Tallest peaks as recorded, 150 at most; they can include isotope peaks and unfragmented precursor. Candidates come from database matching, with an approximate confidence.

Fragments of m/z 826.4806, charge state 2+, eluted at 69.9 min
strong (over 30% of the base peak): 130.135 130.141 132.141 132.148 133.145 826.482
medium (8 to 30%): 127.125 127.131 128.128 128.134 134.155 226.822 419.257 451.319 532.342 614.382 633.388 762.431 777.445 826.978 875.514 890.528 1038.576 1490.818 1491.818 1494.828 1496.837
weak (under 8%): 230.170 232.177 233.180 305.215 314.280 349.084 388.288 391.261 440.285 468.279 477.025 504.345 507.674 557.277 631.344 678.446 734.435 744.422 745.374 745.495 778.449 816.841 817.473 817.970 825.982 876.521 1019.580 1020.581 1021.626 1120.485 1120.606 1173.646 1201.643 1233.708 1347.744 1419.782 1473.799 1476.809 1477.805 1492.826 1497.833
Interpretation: [TMTpro]-NITELYYK[TMTpro], very high, 99%
PTMs: a TMTpro tag on the N-terminus and a TMTpro tag on K8 | Calculated mass: 1650.9478 Da | Matched intensity: 76% | Backbone bonds with an ion: 7 of 7 | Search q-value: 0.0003 | Protein: Elongation factor G-binding protein C-terminal treble-clef zinc-finger domain-containing protein (Bd3676, Q6MH80) | Position in protein: 145-152 | Protein's organism: Bdellovibrio bacteriovorus | Precursor neutral mass: 1650.947 Da | Order taken from the database: none
Peak labels:
m/z 451.319: y1
m/z 614.382: y2
m/z 777.445: y3
m/z 890.528: y4
m/z 1019.580: y5
m/z 1233.708: y7
m/z 419.257: b1
m/z 532.342: b2
m/z 633.388: b3
m/z 762.431: b4
m/z 875.514: b5
m/z 1038.576: b6
m/z 1201.643: b7
m/z 744.422: b4-H2O
m/z 391.261: a1
m/z 504.345: a2
m/z 734.435: a4
m/z 1173.646: a7
m/z 817.473: precursor-H2O 2+
m/z 826.482: precursor 2+
m/z 305.215: tag ion
m/z 127.125: reporter
m/z 127.131: reporter
m/z 128.128: reporter
m/z 128.134: reporter
m/z 130.135: reporter
m/z 130.141: reporter
m/z 132.141: reporter
m/z 132.148: reporter
m/z 133.145: reporter
m/z 134.155: reporter
m/z 778.449: y3 isotope
m/z 817.970: precursor-H2O 2+ isotope
m/z 826.978: precursor 2+ isotope
m/z 876.521: b5 isotope
m/z 1020.581: y5 isotope

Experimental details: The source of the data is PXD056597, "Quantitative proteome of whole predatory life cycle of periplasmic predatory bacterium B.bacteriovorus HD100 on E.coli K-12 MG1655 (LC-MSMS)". Source organism: Bdellovibrio bacteriovorus HD100. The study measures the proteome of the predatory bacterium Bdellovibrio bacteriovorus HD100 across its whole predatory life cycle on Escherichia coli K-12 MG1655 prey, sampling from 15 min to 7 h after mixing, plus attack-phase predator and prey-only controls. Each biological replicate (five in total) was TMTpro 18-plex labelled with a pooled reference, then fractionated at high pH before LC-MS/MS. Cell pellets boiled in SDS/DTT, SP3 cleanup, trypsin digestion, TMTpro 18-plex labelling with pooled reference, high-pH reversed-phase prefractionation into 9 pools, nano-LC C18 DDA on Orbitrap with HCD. Experimental condition: strain: HD100 and K-12 MG1655; material: cell pellet; genotype: wild type; medium: Ca/HEPES buffer. The peptides come from proteins digested with trypsin. These spectra were measured on Orbitrap Fusion Lumos.